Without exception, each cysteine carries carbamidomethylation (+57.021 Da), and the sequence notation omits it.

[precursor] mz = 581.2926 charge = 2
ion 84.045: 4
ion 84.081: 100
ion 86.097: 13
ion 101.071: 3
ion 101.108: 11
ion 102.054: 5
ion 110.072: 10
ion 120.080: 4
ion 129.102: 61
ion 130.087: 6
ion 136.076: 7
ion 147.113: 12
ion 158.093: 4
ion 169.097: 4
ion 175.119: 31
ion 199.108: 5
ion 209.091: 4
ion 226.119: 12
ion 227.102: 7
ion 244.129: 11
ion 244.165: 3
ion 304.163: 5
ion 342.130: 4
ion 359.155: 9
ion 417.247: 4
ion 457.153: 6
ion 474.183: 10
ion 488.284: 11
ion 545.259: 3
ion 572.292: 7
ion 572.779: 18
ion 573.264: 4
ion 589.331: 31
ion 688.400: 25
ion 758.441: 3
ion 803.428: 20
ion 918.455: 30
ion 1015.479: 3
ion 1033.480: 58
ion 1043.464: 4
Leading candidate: KDDDVTALER
Posterior probability: 0.99
Formula: C47H80N14O20
Monoisotopic mass: 1160.5673 Da
Bonds covered: 9 of 9
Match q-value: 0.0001
Neutral mass: 1160.571 Da
Ion assignments: imm K-NH3 at 84.081, y9 at 1033.480, y5 at 589.331, y1 at 175.119, y8 at 918.455, y6 at 688.400, y7 at 803.428, parent-NH3 2+ at 572.779, imm L/I at 86.097, b2-H2O at 226.119, y4 at 488.284, a1 at 101.108, b2 at 244.129, b4 at 474.183, b3 at 359.155, b2-NH3 at 227.102, parent-H2O 2+ at 572.292, b4-NH3 at 457.153, y2 at 304.163, imm E at 102.054, y1-NH3 at 158.093, y3 at 417.247, imm E-H2O at 84.045, b3-NH3 at 342.130, y9-H2O at 1015.479

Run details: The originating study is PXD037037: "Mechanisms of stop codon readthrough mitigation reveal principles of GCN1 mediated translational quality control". Species listed for the study: Caenorhabditis elegans and Homo sapiens. The proteins had been digested by trypsin. The fragmentation method was HCD, and the measurements were made on Q Exactive HF.